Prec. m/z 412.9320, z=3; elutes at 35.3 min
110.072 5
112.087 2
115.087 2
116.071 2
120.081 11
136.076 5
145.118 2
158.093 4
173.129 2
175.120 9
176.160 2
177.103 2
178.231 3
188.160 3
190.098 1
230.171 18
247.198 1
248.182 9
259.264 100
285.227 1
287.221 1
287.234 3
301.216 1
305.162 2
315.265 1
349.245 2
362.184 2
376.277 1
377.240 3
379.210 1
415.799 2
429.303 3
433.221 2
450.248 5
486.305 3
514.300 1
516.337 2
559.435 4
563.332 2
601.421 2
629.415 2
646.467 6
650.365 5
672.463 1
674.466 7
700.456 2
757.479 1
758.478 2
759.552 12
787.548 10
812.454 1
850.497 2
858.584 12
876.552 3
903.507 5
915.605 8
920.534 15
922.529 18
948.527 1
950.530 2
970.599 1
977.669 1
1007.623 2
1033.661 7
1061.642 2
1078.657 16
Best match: [TMT6plex]-K[TMT6plex]SIAGFR, probability 0.99
Monoisotopic mass: 1235.7756 Da | Precursor mass error: -1.1 ppm | Matched intensity: 33% | Bonds covered: 6 of 6 | Protein match: Large ribosomal subunit protein uL5 (rplE, P12877) | Position in protein: 72-78 | Neutral mass: 1235.774 Da
Annotation:
112.09	imm. R-NH3
120.08	imm. F
158.09	y1-NH3
175.12	y1
230.17	cleaved tag
305.16	y2-NH3
362.18	y3-NH3
379.21	y3
433.22	y4-NH3
450.25	y4
559.44	a1
563.33	y5
646.47	a2
650.37	y6
674.47	b2
759.55	a3
787.55	b3
858.58	b4
915.61	b5

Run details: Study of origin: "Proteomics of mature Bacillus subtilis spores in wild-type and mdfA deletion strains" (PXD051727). The sample derives from Bacillus subtilis PY79. Sample conditions: strain: PY79; material: mature spores; extract: high pH reversed-phase peptide fraction; fraction: 8. Proteolysis was carried out with trypsin. The experiment used Orbitrap Fusion as its mass spectrometer.